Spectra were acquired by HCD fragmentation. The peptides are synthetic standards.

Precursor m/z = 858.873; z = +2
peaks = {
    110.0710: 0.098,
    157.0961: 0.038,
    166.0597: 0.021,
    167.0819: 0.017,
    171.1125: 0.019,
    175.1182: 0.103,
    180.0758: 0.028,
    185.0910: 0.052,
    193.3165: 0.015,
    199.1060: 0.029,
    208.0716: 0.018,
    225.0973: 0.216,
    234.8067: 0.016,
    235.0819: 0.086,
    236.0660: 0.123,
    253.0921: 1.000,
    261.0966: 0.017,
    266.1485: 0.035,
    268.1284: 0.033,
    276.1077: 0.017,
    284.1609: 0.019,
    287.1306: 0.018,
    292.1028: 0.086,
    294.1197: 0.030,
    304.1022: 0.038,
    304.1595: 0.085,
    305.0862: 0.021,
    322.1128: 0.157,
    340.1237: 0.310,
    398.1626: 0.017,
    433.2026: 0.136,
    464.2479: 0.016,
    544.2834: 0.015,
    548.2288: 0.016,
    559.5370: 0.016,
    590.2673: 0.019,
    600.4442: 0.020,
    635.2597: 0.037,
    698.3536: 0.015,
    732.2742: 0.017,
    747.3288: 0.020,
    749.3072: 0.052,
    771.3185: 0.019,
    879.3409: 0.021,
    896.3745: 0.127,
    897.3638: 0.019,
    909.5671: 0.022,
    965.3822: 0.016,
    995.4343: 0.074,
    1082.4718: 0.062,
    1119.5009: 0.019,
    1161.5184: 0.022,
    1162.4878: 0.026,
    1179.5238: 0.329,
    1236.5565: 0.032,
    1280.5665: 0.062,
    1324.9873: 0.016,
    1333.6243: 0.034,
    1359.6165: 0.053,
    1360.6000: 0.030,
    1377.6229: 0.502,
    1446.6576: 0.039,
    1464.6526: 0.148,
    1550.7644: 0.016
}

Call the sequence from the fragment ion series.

Precursor neutral mass is 1715.731 Da (m/z 858.873, charge state 2+).

y ions, from the C-terminus, starting at water plus a proton (19.018):
y1 175.1182: +156.1004 = R
y2 304.1595: +129.0413 = E
y3 433.2026: +129.0431 = E
y4 548.2288: +115.0262 = D
y5 635.2597: +87.0309 = S
y6 749.3072: +114.0475 = N
y7 896.3745: +147.0673 = F
y8 995.4343: +99.0598 = V
y10 1179.5238: +184.0895 = a gap that may be P + S (this step gives no order)
y11 1280.5665: +101.0427 = T
y12 1377.6229: +97.0564 = P
y13 1464.6526: +87.0297 = S
Interval from the last y ion to the full peptide (MH+): 252.09 = a gap that may be D + H (this step gives no order)

b ladder, read from the N-terminal end, beginning with a proton (1.007):
b2 253.0921: +252.0848 = a gap that may be D + H (this step gives no order)
b3 340.1237: +87.0316 = S

So far the sequence reads [252.0848 Da]SPT[184.0895 Da]VFNSDEER, with masses in place of the unread parts.

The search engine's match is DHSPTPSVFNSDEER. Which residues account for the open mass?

252.0848 = DH (calculated 252.086)
184.0895 = PS (calculated 184.085)
Whole peptide: calculated 1715.739 Da, measured 1715.731.

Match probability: 99%
Identified fragments: immonium H (110.0710); int SP-CO (157.0961); int SP-H2O (167.0819); int PT-CO (171.1125); y1 (175.1182); int SP (185.0910); int PT (199.1060); a2 (225.0973); b2-H2O (235.0819); b2 (253.0921); int PSV-H2O (266.1485); int PSV (284.1609); y2-NH3 (287.1306); y2 (304.1595); b3-H2O (322.1128); b3 (340.1237); y3 (433.2026); y4 (548.2288); y10++ (590.2673); y5 (635.2597); y6-NH3 (732.2742); y6 (749.3072); y7-NH3 (879.3409); y7 (896.3745); y8 (995.4343); y10-H2O (1161.5184); y10-NH3 (1162.4878); y10 (1179.5238); y11 (1280.5665); y12-H2O (1359.6165); y12-NH3 (1360.6000); y12 (1377.6229); y13 (1464.6526)